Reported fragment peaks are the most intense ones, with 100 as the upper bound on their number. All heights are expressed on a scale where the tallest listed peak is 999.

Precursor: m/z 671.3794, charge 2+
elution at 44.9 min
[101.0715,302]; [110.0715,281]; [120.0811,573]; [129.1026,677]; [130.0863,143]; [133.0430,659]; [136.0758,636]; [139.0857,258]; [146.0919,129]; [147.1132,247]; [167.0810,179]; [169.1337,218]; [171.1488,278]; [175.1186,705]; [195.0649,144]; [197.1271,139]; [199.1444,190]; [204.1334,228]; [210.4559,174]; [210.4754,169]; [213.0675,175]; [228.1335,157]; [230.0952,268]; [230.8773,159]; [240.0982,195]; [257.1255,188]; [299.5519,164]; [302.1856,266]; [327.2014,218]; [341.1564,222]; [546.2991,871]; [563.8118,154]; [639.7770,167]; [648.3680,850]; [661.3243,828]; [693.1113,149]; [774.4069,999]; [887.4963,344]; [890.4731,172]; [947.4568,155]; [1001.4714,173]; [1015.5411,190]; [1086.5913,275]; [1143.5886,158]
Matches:
* VVQQILDVSNAR, probability 99%
Bonds covered: 7 of 11; Species: Phaeodactylum tricornutum; Observed mass: 1340.744 Da; Residues the ladder does not order: V8-A11
Annotated peaks:
101.0715 imm(Q)
171.1488 a2
175.1186 y1
199.1444 b2
327.2014 b3
546.2991 y5
661.3243 y6
774.4069 y7
887.4963 y8
1015.5411 y9

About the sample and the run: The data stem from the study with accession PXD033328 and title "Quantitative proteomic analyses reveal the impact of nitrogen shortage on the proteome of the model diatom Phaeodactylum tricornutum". Sample source (organism): Phaeodactylum tricornutum. The sample: strain: Pt1 CCMP2561; material: cells; time: 7 days. Proteolytic enzyme: trypsin. Note that the data were acquired on Q Exactive HF with HCD fragmentation.